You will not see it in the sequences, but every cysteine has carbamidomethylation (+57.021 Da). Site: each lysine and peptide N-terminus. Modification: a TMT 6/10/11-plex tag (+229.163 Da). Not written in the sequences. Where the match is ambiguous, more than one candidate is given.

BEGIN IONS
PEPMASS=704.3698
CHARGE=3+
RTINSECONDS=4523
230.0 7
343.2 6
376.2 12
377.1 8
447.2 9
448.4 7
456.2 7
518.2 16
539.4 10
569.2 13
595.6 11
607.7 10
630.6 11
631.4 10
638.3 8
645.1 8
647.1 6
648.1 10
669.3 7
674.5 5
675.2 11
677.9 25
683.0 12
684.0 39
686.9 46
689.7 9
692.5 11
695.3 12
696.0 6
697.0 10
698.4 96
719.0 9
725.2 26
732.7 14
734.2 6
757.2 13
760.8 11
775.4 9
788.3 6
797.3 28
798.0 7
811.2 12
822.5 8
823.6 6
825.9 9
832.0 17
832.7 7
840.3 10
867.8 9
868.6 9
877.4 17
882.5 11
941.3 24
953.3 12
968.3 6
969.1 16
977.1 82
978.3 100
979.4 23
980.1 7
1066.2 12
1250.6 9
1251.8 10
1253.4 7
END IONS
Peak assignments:
376.2 y1 +K
518.2 y3 +AA
719.0 y11++
775.4 y12++ +L
811.2 y13++ +A
822.5 b5
797.3 b12++
698.4 p-H2O+++
Possible peptides: {"FNALFAQGNYSEAAK with a sodium ion in place of a proton (+21.982 Da) (unlocalised)": 0.75, "none of these": 0.25}

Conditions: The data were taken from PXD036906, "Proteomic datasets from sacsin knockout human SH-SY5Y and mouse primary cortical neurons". Organism(s): Mus musculus. Proteins were digested with trypsin. Fragmented using CID. Fragment tolerance: 0.5 m/z.